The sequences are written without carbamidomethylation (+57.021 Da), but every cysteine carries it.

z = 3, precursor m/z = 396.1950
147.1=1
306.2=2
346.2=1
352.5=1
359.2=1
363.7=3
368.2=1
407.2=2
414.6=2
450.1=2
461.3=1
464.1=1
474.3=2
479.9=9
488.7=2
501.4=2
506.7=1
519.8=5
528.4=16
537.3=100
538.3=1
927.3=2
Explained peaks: 537.3 y9^2+ | 528.4 y9-18^2+ | 479.9 y8-18^2+ | 363.7 y6^2+ | 927.3 b8 | 306.2 y5^2+ | 474.3 y4 | 359.2 y3 | 147.1 y1
First choice: LN[Ammonia-loss]YSDHDVIK
Conf.: 0.75
Measured neutral mass: 1185.563 Da

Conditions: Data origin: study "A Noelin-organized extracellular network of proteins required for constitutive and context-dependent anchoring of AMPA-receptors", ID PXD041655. The study covers Mus musculus and Rattus norvegicus. Recorded for this sample: method: Orbitrap Elite, nanoLC-MS/MS, CID top-10, positive; genotype: wild type; treatment: affinity purification with anti-GluA1-4 antibody mix. Proteins were cut into peptides with trypsin. Method used for fragmentation: CID. Fragment m/z values are accurate only to about 0.5.